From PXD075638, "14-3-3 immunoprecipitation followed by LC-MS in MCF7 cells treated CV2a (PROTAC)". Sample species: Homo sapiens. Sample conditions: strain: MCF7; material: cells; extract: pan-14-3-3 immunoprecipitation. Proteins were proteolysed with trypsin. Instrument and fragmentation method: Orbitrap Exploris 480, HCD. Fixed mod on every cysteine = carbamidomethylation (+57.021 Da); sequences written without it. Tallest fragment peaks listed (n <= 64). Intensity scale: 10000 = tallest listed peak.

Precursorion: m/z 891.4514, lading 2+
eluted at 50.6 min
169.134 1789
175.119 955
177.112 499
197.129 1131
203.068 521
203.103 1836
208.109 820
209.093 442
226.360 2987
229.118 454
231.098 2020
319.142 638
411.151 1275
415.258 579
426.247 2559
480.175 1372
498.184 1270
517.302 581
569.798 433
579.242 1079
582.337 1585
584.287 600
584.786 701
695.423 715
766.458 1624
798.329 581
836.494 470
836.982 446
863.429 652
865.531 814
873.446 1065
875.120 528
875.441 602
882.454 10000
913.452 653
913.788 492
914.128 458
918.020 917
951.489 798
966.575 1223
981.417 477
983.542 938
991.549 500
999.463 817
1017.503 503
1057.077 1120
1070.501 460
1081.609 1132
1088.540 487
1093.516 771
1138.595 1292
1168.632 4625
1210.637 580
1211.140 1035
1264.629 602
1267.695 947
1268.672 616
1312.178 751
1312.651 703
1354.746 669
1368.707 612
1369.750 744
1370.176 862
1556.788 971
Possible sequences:
1. QPSDSVSDTVALGVPGPR (90%)
PTMs: none
Precursor mass error: -4.1 ppm
Share of listed intensity explained: 51%
Bonds covered: 12 of 17
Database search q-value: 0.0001
Protein's organism: Homo sapiens
Fragment annotation:
169.13,int(VP-CO)
175.12,y1
197.13,int(VP)
203.07,int(SD)
208.11,b2-H2O
209.09,b2-NH3
411.15,b4-NH3
426.25,y4
498.18,b5-NH3
582.34,y6
695.42,y7
766.46,y8
798.33,b8-H2O
865.53,y9
882.45,p-H2O²⁺
966.58,y10
1081.61,y11
1168.63,y12
1267.70,y13
1354.75,y14
1556.79,y16